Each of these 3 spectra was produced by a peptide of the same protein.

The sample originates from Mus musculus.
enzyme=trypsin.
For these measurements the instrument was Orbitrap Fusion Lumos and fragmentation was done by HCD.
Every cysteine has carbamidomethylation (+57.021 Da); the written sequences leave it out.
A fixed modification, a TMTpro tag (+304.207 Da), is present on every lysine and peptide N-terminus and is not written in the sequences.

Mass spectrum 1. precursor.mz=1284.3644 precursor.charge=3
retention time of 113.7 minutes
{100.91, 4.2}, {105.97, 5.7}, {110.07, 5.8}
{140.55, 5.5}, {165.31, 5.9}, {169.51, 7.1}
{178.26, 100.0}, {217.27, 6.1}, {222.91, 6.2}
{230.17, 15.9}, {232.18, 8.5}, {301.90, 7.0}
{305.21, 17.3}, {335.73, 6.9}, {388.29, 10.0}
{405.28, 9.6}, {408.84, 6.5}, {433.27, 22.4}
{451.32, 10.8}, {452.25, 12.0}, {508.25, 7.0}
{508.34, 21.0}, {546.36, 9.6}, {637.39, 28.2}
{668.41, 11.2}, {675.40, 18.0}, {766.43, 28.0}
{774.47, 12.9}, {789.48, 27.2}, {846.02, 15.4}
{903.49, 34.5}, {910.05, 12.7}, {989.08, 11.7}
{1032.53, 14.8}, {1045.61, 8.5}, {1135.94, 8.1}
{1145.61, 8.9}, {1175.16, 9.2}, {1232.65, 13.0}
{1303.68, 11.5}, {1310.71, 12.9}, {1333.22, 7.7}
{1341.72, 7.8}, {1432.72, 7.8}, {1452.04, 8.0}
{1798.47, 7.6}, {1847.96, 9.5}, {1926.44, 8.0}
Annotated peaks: y(1) (451.32), y(2) (508.34), y(3) (637.39), y(4) (766.43), y(5) (903.49), y(5)++ (452.25), y(6) (1032.53), y(7) (1145.61), y(8) (1232.65), y(9) (1303.68), y(10) (1432.72), b(1) (433.27), b(2) (546.36), b(3) (675.40), b(4) (774.47), b(6)++ (668.41), b(8)++ (789.48), b(9)++ (846.02), b(10)++ (910.05), b(12)++ (989.08), b(13)++ (1045.61), a(1) (405.28), immonium H (110.07), tag ion (305.21)
Best hit: QLEVEKLELQSALEEAEASLEHEEGK (confident)

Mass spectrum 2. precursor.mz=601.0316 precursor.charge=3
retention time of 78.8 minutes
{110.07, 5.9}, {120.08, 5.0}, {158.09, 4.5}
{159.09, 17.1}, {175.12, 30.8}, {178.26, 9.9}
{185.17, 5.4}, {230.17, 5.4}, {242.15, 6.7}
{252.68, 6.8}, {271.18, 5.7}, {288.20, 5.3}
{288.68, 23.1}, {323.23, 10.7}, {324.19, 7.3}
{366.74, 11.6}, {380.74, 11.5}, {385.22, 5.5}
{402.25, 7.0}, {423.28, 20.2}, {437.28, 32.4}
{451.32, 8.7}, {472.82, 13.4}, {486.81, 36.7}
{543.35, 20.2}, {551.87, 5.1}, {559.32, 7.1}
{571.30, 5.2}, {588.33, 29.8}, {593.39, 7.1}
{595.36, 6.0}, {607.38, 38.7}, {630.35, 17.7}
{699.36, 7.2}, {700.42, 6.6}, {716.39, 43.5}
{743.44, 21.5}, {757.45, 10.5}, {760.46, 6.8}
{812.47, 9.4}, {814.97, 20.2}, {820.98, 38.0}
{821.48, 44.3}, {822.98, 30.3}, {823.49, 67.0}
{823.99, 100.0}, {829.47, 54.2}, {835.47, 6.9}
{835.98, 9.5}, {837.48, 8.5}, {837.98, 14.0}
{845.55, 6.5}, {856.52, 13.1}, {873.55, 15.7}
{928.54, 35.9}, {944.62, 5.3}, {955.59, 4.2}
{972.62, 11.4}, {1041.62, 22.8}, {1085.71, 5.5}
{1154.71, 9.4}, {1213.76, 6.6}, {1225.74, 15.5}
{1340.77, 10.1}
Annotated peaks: y(1) (175.12), y(2) (288.20), y(3) (402.25), y(4) (588.33), y(5) (716.39), y(6) (829.47), y(7) (928.54), y(8) (1041.62), y(9) (1154.71), y(10) (1225.74), y(11) (1340.77), b(2)++ (288.68), b(3)++ (324.19), b(4) (760.46), b(4)++ (380.74), b(5) (873.55), b(5)++ (437.28), b(6) (972.62), b(6)++ (486.81), b(7) (1085.71), b(7)++ (543.35), b(8) (1213.76), b(8)++ (607.38), b(9)++ (700.42), b(10)++ (757.45), y(1)-NH3 (158.09), y(2)-NH3 (271.18), y(3)-NH3 (385.22), y(4)-NH3 (571.30), y(5)-NH3 (699.36), b(2)-NH3 (559.32), b(3)-NH3 (630.35), b(4)-NH3 (743.44), b(5)-NH3 (856.52), b(6)-NH3 (955.59), a(5) (845.55), a(6) (944.62), precursor-NH3+++ (595.36), int. IQ (242.15), immonium W (159.09)
Best hit: RDALLVIQWNIR (confident)

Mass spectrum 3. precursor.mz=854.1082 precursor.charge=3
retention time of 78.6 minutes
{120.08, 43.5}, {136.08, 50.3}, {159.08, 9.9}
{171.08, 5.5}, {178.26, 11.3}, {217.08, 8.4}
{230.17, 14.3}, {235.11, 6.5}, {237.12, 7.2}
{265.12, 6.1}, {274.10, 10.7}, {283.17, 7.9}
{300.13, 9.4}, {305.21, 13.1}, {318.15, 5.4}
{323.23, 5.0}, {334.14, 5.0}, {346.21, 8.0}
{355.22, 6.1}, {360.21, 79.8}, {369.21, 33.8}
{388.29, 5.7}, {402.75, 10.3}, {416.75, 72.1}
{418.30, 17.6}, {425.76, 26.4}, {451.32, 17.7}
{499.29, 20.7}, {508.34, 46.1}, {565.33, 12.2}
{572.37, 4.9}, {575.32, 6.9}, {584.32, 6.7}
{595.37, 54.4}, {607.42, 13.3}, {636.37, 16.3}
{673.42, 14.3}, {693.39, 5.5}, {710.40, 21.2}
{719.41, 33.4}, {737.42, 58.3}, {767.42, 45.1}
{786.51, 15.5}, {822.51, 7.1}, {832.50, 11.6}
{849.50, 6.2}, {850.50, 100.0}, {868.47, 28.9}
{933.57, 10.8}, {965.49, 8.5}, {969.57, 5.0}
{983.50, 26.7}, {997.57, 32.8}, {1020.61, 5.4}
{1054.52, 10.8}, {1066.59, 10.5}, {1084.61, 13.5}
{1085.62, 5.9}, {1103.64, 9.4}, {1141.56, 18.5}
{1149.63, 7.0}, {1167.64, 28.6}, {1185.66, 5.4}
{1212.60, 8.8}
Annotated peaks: y(1) (451.32), y(2) (508.34), y(3) (595.37), y(4) (710.40), y(5) (767.42), y(6) (868.47), y(7) (983.50), y(9) (1141.56), y(10) (1212.60), b(1) (418.30), b(2) (565.33), b(3) (636.37), b(4) (737.42), b(5) (850.50), b(6) (997.57), b(7) (1084.61), b(8) (1185.66), y(7)-H2O (965.49), b(3)-CH4SO (572.37), b(4)-CH4SO (673.42), b(4)-H2O (719.41), b(5)-CH4SO (786.51), b(5)-H2O (832.50), b(6)-CH4SO (933.57), b(7)-CH4SO (1020.61), b(7)-H2O (1066.59), b(8)-H2O (1167.64), a(5) (822.51), a(6) (969.57), int. AS (159.08), int. DT (217.08), int. FS (235.11), int. TY-CO (237.12), int. TY (265.12), int. SAD (274.10), immonium F (120.08), immonium Y (136.08), tag ion (305.21)
Best hit: LM(+15.99)ATLFSTYASADTGDSGK (confident)

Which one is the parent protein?
Myosin-6 (Myh6, Q02566).